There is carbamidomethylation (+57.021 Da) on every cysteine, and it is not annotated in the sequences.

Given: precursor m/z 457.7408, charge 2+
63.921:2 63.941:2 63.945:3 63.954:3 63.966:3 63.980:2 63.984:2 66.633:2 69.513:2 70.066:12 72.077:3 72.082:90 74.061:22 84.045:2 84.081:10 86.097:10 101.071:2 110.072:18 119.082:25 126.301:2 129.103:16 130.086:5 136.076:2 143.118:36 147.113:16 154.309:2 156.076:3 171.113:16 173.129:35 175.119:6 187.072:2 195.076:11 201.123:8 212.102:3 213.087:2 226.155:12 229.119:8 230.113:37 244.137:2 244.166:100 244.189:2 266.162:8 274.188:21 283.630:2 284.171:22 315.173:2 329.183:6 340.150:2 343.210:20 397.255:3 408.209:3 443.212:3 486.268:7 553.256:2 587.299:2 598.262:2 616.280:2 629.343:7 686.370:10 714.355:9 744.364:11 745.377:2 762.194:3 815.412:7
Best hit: VADTMLHK
Confidence: confident
Precursor mass error: -2.3 ppm; Matched intensity: 43%; Precursor neutral mass: 913.467 Da; Order not fixed by the main ion series: T4-M5
Peak identities:
* 147.113 = y1 +K
* 284.171 = y2 +H
* 397.255 = y3 +L
* 629.343 = y5 +TM
* 315.173 = y5 2+
* 744.364 = y6 +D
* 815.412 = y7 +A
* 408.209 = y7 2+
* 171.113 = b2 +VA
* 129.103 = y1-H2O
* 130.086 = y1-NH3
* 266.162 = y2-H2O
* 143.118 = a2
* 72.082 = imm. V
* 74.061 = imm. T
* 84.081 = imm. K-NH3
* 86.097 = imm. L/I
* 110.072 = imm. H

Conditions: The sample derives from Drosophila melanogaster. Conditions of this sample: material: flight muscle. Protein digestion was performed with trypsin. Measured on Q Exactive HF (HCD).